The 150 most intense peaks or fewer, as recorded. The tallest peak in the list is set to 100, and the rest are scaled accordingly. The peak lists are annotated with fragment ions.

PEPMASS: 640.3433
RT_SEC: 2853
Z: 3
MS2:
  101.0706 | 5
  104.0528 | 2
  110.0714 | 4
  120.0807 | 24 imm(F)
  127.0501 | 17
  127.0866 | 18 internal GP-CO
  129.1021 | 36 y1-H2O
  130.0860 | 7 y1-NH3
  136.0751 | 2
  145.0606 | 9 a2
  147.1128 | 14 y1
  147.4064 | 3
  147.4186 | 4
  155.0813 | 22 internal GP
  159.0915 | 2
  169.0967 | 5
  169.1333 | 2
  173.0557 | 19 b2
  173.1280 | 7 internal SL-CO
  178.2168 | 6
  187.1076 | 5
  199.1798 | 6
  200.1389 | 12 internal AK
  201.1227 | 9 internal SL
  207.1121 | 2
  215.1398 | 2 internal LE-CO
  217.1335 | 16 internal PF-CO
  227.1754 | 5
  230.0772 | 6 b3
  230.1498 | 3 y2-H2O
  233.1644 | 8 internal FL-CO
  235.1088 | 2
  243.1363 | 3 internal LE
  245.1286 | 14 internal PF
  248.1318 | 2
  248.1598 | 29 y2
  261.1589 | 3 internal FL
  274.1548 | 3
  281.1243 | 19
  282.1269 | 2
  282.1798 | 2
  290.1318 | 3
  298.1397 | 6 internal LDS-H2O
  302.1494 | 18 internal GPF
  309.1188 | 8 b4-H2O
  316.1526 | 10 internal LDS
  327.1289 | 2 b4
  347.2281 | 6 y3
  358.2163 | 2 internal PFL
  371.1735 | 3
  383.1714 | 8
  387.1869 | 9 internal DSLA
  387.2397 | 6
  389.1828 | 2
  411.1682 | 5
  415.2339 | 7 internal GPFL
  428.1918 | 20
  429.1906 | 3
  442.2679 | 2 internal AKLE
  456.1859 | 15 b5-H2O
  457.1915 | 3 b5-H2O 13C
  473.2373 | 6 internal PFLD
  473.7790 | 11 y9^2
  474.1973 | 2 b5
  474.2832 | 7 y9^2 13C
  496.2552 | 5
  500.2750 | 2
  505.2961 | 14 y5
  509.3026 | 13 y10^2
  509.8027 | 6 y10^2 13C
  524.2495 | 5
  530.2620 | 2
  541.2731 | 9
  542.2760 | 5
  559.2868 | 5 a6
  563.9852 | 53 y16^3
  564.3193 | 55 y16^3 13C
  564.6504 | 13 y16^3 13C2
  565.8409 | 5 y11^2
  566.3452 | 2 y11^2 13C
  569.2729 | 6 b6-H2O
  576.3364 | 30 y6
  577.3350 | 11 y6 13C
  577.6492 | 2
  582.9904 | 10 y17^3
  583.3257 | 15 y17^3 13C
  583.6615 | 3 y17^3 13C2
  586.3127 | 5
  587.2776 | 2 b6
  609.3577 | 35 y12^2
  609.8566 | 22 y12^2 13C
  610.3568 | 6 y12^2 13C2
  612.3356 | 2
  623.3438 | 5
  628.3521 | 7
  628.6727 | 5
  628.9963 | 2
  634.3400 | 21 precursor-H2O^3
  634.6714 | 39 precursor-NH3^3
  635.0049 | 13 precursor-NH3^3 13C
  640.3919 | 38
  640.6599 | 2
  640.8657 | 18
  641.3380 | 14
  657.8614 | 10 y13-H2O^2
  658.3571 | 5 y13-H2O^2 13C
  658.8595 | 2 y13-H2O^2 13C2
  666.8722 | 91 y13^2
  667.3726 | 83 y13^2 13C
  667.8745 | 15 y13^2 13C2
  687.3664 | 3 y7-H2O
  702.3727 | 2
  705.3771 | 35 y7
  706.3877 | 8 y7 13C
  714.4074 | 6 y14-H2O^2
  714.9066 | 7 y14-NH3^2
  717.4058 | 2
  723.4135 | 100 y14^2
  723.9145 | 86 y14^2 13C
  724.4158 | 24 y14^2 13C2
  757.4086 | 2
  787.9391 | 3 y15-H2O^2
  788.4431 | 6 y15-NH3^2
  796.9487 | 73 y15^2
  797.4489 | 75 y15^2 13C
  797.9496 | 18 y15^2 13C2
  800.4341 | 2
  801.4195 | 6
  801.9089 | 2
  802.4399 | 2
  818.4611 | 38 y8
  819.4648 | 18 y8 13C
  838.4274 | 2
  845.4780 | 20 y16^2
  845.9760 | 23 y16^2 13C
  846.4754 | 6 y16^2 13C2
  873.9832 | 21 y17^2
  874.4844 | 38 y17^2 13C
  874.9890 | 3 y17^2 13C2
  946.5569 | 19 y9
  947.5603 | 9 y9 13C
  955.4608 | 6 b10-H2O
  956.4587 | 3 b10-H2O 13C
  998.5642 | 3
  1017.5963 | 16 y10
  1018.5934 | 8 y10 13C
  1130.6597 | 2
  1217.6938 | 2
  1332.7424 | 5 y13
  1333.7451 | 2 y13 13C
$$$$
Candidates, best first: {"GDGPFLDSLAKLEAGTVTK": "99%"}
Mods: none
Elemental formula: C85H139N21O29
Backbone bonds with an ion: 16 of 18
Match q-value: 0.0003
Observed mass: 1918.008 Da
Stretches of unproven order: G1-D2, G15-T16

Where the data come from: Recorded for this sample: run type: standard; material: synthetic tryptic peptide pool. Instrument and fragmentation method: Orbitrap Fusion ETD, HCD. The sample consists of synthetic peptides.